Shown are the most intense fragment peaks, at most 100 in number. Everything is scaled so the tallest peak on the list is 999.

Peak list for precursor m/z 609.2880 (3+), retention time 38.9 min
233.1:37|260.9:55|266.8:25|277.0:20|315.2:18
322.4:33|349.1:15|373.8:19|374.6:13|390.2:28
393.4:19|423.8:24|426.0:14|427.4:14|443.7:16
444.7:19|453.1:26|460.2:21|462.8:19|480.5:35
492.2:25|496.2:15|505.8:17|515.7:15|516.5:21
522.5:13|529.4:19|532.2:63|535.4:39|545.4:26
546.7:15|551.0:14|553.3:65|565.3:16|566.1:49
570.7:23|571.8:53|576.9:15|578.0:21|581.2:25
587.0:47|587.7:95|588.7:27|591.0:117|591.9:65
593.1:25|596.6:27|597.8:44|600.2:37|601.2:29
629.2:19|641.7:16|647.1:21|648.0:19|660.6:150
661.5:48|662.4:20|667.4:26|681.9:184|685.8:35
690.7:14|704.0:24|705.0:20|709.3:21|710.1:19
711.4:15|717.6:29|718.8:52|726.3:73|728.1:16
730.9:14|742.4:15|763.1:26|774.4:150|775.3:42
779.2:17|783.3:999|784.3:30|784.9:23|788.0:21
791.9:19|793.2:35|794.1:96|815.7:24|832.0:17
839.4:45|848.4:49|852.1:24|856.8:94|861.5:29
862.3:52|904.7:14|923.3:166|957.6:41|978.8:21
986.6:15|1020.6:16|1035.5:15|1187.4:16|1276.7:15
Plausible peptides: {"LFNMTNFAHDESIMR": "98%"}
PTMs: none | Elemental formula: C79H120N22O24S2 | Intensity explained: 37% | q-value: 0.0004 | Protein: GTPase Obg (obg, A0A2T5IKC8) | Species: Trichococcus patagoniensis | Measured neutral mass: 1824.842 Da
Explained peaks:
  553.3 y9++
  726.3 y12++
  783.3 y13++
  856.8 y14++
  774.4 y13-H2O++
  233.1 a2
  587.7 b10-NH3++ or b10-H2O++
  660.6 y11++ or b11++

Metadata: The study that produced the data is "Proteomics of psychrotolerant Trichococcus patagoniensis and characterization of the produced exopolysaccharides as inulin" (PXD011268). The sample was obtained from Trichococcus patagoniensis. Conditions of this sample: strain: DSM 18806T; material: cells; treatment: growth at 0 °C; extract: French press lysate, in-gel tryptic digest; fraction: gel slice b. Digested with trypsin. Setup: LTQ Orbitrap, CID. Fragments were measured at unit resolution, so match them within 0.5 m/z.